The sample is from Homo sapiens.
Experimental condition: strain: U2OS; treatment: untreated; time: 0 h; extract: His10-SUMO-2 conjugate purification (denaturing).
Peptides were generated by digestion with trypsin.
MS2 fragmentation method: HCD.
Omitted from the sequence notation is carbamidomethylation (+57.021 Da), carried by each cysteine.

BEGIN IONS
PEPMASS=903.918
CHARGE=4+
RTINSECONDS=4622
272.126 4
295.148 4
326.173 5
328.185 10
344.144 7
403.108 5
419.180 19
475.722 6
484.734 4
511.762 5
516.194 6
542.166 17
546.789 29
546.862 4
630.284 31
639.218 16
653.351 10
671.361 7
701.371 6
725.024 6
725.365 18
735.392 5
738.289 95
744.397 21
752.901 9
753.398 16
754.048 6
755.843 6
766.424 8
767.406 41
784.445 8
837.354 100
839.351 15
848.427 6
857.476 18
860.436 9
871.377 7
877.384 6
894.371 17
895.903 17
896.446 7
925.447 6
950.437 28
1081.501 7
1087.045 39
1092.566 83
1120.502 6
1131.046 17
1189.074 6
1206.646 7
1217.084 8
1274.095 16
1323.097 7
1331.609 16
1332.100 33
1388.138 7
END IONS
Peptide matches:
  HCEDPVVIDDGDSPLDQEQEQLPVEPHSDLAK with an M+1 precursor, 0.90
Modified residues: only the fixed ones; Formula: C152H235N41O59S; Calculated mass: 3610.6370 Da; Intensity explained: 68%; Cleavages seen: 12 of 31; Protein: Zinc finger protein 496 (ZNF496, Q96IT1); Organism: Homo sapiens; Measured neutral mass: 3611.643 Da (M+1 peak)
Interpreted peaks: 837.35 (b7), 738.29 (b6), 1092.57 (y10), 767.41 (y7), 1087.05 (y19++), 1332.10 (y24++ isotope), 546.79 (y10++), 950.44 (b8), 419.18 (b7++), 725.37 (y19+++ isotope), 542.17 (b4), 1331.61 (y24++), 1274.10 (y23++), 639.22 (b5), 328.19 (int. VID), 860.44 (y15++), 1388.14 (y25++), 344.14 (int. IDD), 896.45 (y8), 1323.10 (y24-NH3++), 754.05 (y20+++), 475.72 (b8++), 725.02 (y19+++), 326.17 (int. PLD), 403.11 (int. DDGD)